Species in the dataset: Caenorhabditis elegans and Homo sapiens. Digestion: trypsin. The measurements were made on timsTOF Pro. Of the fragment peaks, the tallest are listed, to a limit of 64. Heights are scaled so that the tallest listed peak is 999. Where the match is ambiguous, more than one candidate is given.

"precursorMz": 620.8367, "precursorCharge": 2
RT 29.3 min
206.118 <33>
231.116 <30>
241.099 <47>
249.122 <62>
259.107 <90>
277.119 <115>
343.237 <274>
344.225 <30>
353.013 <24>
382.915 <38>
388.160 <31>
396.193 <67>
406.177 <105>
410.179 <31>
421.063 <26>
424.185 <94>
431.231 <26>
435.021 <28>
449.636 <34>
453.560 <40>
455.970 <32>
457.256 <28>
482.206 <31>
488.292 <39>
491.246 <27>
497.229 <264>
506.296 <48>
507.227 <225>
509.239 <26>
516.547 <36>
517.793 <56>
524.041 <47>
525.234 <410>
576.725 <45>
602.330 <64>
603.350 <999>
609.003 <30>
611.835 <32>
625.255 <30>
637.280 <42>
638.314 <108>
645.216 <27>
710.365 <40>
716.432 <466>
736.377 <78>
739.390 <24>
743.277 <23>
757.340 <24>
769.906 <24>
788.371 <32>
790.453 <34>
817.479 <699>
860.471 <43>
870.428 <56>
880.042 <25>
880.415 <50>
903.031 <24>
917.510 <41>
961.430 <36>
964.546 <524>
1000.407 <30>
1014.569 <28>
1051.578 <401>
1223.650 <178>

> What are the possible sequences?
[Acetyl]-FSFTLPYPVK
How sure: high, 85%

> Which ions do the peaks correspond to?
343.237 (y3); 506.296 (y4); 603.350 (y5); 716.432 (y6); 817.479 (y7); 964.546 (y8); 1051.578 (y9); 277.119 (b2); 424.185 (b3); 525.234 (b4); 638.314 (b5); 259.107 (b2-H2O); 406.177 (b3-H2O); 507.227 (b4-H2O); 880.415 (b7-H2O); 249.122 (a2); 396.193 (a3)

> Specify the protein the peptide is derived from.
Very-long-chain (3R)-3-hydroxyacyl-CoA dehydratase 3 (HACD3, Q9P035, Homo sapiens), residues 310 to 319.

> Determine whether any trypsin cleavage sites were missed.
It has none.

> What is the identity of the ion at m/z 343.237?
The signal at m/z 343.237 is annotated y3: the last 3 residues (PVK), charge 1+.